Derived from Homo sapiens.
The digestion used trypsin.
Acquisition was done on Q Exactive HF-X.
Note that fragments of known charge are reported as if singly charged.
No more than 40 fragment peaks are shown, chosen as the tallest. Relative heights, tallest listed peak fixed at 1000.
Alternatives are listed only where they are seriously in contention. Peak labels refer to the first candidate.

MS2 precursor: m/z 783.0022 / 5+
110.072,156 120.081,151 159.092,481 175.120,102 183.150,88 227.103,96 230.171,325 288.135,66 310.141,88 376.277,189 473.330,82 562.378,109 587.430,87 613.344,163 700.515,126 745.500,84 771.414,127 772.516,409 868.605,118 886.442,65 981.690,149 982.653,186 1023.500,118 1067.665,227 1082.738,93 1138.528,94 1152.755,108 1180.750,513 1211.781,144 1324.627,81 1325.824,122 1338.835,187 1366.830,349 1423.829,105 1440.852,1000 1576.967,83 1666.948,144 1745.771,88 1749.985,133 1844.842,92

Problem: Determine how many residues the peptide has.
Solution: 30 amino acid residues.

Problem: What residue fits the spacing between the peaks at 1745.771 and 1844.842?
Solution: A residue mass of 99.068, that of valine (V), matches the observed gap of 99.071.

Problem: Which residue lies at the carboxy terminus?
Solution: Arginine [R].

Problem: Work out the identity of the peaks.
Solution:
* 110.072 = imm(H)
* 120.081 = imm(F)
* 159.092 = imm(W)
* 175.120 = y1
* 227.103 = int(PE)
* 230.171 = intact tag
* 288.135 = int(TW)
* 587.430 = b1
* 613.344 = y5
* 700.515 = b2
* 771.414 = y7
* 868.605 = b4
* 886.442 = y8
* 981.690 = b5
* 1023.500 = y9
* 1082.738 = b6
* 1138.528 = y10
* 1211.781 = b7
* 1324.627 = y12
* 1325.824 = b8
* 1423.829 = b9-NH3
* 1440.852 = b9
* 1666.948 = b11
* 1745.771 = y15
* 1749.985 = b12-H2O
* 1844.842 = y16

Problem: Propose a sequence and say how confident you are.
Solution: [TMT6plex]-K[TMT6plex]IPALTENDPETWIVC[Carbamidomethyl]NFSVDHDSAPLNNR, probability 0.99

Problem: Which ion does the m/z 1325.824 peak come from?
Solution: The ion observed at m/z 1325.824 is b8. It represents the first 8 residues (KIPALTEN), charge 1+.